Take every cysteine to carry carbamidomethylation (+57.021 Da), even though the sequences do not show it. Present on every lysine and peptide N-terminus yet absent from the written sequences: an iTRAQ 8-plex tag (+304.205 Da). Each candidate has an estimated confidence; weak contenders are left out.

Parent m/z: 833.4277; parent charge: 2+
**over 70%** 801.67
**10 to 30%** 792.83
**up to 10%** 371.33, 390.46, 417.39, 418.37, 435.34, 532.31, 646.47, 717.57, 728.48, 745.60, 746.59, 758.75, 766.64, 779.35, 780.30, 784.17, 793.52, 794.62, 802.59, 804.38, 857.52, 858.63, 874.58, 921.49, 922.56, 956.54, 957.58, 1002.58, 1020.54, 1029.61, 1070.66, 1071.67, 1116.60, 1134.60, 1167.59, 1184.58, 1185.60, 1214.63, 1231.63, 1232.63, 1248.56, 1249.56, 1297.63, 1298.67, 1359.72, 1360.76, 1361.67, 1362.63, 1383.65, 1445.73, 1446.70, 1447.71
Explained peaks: b1 at 418.37, y3 at 435.34, b3 at 646.47, b4-NH3 at 728.48, b4 at 745.60, b4 13C at 746.59, b5-NH3 at 857.52, b5-NH3 13C at 858.63, b5 at 874.58, y7 at 921.49, y7 13C at 922.56, b8-NH3 at 1214.63, b8 or y10-NH3 at 1231.63, y10 at 1248.56, y10 13C at 1249.56, b9-NH3 at 1361.67, b9-NH3 13C at 1362.63
Proposed peptide: INNVEQNDM[Oxidation]LR (firm, 99%)
Mods: oxidation on M9 | Calculated mass: 1664.8459 Da | Precursor mass error: -3.0 ppm | Matched intensity: 25% | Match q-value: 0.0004 | Protein match: Sodium/hydrogen exchanger (Slc9a7, A0ABK0LXD6) | Residues: 165-175

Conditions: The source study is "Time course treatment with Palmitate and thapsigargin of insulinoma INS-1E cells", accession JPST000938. The sample originates from Rattus rattus. Sample conditions: material: INS-1E insulinoma cells; strain: INS-1E. Digested with trypsin. MS/MS on LTQ Orbitrap Velos, fragmentation by CID. Expect fragment mass errors of up to 0.5 m/z.